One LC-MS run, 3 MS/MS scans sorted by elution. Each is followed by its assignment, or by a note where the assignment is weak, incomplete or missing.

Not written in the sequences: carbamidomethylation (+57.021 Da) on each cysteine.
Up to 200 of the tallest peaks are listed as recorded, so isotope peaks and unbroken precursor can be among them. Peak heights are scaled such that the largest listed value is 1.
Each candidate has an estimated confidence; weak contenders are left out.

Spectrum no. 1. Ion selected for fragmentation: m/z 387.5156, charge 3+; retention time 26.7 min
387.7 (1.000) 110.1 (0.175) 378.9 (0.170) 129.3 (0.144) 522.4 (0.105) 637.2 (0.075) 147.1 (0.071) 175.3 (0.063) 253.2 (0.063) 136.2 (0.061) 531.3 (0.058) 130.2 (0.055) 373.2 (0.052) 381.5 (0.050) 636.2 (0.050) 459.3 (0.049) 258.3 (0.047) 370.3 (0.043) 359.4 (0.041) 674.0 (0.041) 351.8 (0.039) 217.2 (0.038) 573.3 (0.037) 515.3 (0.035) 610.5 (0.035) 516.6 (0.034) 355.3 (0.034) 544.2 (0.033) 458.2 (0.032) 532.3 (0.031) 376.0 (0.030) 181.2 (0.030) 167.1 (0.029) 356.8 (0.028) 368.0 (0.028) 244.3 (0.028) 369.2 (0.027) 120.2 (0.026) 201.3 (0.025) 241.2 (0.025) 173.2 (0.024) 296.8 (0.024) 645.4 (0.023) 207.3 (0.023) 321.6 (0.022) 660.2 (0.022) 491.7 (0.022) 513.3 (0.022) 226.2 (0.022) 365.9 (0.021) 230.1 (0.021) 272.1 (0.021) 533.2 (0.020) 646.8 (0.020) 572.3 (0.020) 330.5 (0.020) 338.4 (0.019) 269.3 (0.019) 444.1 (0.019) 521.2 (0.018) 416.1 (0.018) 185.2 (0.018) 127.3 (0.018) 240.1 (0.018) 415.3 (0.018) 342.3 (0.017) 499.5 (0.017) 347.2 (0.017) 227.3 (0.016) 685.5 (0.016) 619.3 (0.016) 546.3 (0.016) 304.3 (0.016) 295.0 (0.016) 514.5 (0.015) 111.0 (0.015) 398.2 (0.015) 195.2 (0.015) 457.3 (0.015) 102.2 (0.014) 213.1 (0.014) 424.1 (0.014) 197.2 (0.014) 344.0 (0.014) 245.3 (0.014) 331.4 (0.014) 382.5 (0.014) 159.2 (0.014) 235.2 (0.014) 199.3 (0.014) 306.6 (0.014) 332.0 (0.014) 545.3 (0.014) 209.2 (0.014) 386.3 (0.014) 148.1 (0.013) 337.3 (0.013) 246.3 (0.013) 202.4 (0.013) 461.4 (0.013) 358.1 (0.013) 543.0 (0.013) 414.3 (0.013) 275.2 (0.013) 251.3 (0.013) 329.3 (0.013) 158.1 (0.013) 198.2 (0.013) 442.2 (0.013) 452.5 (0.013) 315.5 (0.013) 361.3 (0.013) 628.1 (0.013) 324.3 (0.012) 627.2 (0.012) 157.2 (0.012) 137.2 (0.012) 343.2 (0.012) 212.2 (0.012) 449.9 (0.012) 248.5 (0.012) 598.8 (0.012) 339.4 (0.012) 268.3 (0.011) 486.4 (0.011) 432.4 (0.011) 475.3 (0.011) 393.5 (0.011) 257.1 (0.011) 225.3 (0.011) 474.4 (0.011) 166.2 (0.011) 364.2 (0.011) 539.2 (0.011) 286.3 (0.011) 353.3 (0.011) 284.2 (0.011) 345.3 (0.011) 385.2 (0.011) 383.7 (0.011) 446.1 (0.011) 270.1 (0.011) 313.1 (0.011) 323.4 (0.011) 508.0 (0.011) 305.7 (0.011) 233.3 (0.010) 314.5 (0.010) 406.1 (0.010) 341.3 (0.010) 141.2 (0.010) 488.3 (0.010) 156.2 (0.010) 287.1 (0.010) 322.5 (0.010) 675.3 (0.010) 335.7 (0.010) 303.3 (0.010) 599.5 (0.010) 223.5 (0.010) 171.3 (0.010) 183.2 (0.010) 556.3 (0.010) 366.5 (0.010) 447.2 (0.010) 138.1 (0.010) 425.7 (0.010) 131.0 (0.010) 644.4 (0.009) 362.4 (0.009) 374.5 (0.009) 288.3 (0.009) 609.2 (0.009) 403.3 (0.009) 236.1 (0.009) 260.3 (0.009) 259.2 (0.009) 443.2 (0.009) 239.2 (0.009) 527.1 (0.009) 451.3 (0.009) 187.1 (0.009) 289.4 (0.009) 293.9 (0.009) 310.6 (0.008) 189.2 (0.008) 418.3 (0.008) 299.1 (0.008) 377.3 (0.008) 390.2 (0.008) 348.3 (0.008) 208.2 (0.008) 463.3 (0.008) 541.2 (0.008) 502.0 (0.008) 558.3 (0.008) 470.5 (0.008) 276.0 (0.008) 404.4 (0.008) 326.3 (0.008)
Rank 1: none found

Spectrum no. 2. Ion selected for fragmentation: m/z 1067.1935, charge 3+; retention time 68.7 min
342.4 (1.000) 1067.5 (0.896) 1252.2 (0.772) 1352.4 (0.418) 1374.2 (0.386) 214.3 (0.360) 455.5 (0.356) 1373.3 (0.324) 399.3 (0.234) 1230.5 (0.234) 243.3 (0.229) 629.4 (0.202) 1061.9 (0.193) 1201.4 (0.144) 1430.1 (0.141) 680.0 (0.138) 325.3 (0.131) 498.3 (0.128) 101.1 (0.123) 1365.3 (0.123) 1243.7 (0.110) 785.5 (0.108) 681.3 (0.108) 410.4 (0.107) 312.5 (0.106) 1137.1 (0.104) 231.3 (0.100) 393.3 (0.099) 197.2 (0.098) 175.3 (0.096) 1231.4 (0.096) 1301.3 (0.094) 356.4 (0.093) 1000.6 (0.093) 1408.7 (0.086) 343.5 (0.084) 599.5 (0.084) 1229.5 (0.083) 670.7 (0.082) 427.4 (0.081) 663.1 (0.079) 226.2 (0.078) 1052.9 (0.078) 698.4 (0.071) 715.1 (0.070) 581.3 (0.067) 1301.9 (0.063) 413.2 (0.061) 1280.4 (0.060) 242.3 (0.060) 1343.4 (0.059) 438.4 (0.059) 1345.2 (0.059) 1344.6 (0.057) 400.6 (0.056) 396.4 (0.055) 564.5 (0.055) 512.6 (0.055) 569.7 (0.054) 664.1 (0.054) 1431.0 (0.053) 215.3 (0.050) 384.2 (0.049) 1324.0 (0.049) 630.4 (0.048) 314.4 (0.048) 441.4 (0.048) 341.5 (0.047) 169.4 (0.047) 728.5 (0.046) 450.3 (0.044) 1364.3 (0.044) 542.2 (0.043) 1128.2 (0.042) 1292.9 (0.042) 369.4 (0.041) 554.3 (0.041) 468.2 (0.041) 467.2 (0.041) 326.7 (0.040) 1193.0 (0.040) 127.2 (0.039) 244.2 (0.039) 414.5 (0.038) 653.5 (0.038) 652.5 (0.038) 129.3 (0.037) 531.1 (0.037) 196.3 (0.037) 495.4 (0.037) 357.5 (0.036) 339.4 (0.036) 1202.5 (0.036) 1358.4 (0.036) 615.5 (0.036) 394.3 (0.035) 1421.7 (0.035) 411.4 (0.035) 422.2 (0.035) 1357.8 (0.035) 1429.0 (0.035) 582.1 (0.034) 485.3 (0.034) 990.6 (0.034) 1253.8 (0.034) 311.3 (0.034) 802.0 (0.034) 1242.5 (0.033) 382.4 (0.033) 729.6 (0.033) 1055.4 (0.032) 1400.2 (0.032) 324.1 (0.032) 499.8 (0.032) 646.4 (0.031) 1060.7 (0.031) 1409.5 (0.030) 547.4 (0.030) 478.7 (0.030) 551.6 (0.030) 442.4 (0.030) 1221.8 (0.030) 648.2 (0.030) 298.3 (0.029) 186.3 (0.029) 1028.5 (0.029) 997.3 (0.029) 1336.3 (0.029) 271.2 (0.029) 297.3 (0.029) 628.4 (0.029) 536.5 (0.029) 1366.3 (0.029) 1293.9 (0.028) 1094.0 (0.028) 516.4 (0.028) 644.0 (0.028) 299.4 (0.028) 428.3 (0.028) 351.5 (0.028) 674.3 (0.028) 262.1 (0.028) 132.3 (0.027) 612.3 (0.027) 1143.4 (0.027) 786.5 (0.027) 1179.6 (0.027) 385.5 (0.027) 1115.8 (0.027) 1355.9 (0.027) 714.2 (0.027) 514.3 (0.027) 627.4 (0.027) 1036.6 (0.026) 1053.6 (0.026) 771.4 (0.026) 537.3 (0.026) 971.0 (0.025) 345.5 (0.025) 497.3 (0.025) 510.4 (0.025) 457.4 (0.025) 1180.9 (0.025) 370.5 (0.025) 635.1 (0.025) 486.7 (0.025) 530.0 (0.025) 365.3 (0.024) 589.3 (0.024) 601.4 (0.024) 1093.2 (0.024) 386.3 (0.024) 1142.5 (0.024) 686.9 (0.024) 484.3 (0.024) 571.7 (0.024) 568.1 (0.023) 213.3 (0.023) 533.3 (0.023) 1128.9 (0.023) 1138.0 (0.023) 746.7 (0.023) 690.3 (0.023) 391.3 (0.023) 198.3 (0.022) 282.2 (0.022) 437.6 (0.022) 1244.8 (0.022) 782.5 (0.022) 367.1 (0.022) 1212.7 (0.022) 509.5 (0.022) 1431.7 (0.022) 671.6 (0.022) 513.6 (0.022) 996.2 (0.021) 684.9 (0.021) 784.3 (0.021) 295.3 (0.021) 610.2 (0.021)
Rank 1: VNQIGSVTESIQACK[Carbamyl]LAQSNGWGVMVSHR
Certainty: weak
Competing matches: VNQIGSVTESLQACK[Carbamyl]LAQSNGWGVMVSHR, weak
Leucine and isoleucine cannot be told apart here.
Fragment matches (top candidate):
* 175.3 = y1
* 197.2 = b2-NH3
* 214.3 = b2
* 312.5 = y2
* 325.3 = b3-NH3
* 342.4 = b3
* 393.3 = y7^2+
* 399.3 = y3
* 427.4 = a4
* 455.5 = b4
* 498.3 = y4
* 599.5 = b6
* 629.4 = y5
* 630.4 = y5 isotope
* 698.4 = b7
* 728.5 = y6
* 785.5 = y7
* 786.5 = y7 isotope
* 1201.4 = y21^2+
* 1229.5 = y11
* 1301.3 = y23^2+
* 1357.8 = y12
* 1373.3 = y25^2+
* 1430.1 = y26^2+

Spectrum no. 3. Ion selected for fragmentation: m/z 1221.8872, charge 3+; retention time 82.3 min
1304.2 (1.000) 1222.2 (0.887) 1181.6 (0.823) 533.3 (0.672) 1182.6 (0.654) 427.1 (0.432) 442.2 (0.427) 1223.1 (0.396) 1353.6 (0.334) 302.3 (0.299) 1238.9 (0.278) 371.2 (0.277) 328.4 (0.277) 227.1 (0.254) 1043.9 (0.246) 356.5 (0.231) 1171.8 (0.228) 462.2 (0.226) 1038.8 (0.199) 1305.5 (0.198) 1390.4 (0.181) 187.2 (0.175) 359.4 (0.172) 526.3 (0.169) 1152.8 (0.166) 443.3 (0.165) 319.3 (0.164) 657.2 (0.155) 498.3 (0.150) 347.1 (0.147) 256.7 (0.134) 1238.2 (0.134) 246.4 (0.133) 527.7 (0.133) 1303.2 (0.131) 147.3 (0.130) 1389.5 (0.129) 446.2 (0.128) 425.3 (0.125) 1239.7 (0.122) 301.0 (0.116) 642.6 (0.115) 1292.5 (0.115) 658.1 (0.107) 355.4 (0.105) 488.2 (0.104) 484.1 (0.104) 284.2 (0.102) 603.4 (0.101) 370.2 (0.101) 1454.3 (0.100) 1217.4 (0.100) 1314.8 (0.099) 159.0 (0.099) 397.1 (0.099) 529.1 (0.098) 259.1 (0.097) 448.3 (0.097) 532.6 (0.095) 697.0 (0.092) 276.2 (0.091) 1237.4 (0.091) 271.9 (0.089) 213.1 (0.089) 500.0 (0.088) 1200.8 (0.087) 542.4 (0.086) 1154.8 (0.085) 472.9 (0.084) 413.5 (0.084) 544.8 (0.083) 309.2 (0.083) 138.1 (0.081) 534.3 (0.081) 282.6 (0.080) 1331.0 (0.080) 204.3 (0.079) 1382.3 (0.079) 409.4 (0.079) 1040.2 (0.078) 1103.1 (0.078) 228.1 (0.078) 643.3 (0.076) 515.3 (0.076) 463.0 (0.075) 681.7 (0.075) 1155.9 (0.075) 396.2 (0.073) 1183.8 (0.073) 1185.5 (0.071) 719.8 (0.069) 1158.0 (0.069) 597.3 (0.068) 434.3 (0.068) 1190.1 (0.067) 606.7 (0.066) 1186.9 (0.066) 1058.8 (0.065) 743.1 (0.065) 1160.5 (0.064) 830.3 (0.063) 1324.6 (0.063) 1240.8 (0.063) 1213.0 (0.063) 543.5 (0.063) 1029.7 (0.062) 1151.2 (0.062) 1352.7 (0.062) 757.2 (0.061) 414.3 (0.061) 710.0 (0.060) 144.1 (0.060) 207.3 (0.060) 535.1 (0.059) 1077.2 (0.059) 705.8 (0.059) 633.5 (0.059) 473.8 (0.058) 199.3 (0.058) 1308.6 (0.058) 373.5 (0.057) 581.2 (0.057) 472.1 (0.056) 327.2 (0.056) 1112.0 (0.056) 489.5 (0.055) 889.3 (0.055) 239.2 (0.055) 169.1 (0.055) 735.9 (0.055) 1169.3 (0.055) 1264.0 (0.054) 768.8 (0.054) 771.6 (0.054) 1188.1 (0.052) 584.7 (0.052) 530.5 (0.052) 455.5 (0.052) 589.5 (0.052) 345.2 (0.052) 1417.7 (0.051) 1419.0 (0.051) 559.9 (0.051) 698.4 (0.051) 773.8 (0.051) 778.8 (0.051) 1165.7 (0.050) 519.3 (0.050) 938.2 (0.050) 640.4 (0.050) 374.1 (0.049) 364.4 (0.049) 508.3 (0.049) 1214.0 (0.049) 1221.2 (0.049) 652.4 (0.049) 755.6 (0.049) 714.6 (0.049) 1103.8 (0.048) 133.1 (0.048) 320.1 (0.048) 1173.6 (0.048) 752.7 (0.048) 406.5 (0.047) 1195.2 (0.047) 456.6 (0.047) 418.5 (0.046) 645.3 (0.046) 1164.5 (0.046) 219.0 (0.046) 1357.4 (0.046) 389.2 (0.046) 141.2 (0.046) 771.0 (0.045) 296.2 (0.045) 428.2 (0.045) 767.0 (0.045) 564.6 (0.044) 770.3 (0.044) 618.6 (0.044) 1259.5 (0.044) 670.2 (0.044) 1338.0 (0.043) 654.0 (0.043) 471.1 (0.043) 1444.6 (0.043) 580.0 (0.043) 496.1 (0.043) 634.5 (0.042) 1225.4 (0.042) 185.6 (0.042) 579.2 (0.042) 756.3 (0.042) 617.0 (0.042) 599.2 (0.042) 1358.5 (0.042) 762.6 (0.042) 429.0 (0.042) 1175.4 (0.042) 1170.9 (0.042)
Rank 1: DADCAPEEAVMIGDDCRDDVDGAQ[Deamidated]NIGMLGILVK
Certainty: weak
Competing matches: DADCAPEEAVMIGDDCRDDVDGAQN[Deamidated]IGMLGILVK, weak
Too few site-determining ions to place the modification firmly.
Fragment matches (top candidate):
* 147.3 = y1
* 187.2 = b2
* 246.4 = y2
* 284.2 = b3-H2O
* 302.3 = b3
* 359.4 = y3
* 462.2 = b4
* 463.0 = b4 isotope
* 515.3 = b5-H2O
* 533.3 = b5
* 534.3 = b5 isotope
* 642.6 = y6
* 1181.6 = y22^2+
* 1238.2 = y23^2+
* 1314.8 = y13
* 1353.6 = y25^2+

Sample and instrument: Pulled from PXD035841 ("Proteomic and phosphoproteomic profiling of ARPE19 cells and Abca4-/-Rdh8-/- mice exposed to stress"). The study covers Homo sapiens and Mus musculus. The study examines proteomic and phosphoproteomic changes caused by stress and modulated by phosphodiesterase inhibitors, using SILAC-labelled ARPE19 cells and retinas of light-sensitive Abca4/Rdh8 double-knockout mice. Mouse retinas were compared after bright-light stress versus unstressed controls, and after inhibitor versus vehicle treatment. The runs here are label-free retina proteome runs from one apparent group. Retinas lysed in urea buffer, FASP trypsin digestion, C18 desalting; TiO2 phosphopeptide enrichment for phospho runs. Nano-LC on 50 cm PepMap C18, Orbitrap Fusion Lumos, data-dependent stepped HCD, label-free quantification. The sample: genotype: Abca4-/-Rdh8-/- double knockout; material: retina. Enzyme: trypsin. Acquisition details: instrument Orbitrap Fusion Lumos, fragmentation HCD. Fragment masses are of low resolution, good to about 0.5 m/z.